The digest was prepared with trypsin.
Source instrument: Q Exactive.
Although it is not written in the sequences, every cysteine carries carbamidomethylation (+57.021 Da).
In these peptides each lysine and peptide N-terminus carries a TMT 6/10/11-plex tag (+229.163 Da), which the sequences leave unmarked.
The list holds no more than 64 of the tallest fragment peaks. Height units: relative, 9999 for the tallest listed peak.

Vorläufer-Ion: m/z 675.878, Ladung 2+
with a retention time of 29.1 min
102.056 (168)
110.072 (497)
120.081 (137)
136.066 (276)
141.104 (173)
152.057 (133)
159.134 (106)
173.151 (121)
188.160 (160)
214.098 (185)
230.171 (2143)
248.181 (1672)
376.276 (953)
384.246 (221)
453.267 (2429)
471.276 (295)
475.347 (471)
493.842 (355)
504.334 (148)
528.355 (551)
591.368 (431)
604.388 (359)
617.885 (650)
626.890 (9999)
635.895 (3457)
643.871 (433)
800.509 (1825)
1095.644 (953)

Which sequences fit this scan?
1. PGS[Phospho]PVEVK: secure, 99%

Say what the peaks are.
{"626.890": "precursor-H3PO4^2+", "453.267": "b3-H3PO4", "230.171": "intact tag", "800.509": "y5", "376.276": "y1", "475.347": "y2", "604.388": "y3", "384.246": "b2", "102.056": "immonium E"}